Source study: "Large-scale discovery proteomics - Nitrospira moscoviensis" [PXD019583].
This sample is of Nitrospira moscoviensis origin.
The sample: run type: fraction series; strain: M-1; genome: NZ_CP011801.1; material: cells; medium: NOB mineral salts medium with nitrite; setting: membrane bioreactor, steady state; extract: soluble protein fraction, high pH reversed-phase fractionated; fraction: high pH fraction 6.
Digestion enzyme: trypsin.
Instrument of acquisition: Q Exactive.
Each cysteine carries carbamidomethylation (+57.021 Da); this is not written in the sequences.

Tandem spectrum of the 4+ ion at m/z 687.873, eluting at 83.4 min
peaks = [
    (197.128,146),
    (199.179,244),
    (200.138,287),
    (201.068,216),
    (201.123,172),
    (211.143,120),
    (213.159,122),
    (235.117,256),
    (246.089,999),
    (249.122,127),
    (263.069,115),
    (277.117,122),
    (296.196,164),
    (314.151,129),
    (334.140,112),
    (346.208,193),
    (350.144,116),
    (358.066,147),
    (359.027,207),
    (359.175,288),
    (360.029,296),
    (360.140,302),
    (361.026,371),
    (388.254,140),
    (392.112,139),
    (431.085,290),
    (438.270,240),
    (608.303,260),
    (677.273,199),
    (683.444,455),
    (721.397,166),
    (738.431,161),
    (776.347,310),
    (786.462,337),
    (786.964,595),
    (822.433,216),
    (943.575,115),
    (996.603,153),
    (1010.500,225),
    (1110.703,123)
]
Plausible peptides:
  MNLLDM[Oxidation]ETVLPHDLINAKPVVAAVK picked at isotope +1, probability 60%
  MNLLDM[Oxidation]ETVLPHDLIN[Deamidated]AKPVVAAVK, probability 20%
Identified fragments for the leading candidate:
| m/z | ion |
|---|---|
| 246.089 | b(2) |
| 296.196 | internal PVV |
| 350.144 | internal PHD |
| 359.175 | b(3) |
| 388.254 | y(4) |
| 392.112 | internal DM[Oxidation]E |
| 438.270 | internal PVVAA |
| 683.444 | y(7) |
| 786.462 | y(15)^2+ |
| 786.964 | y(15)^2+ isotope |
| 996.603 | y(10) |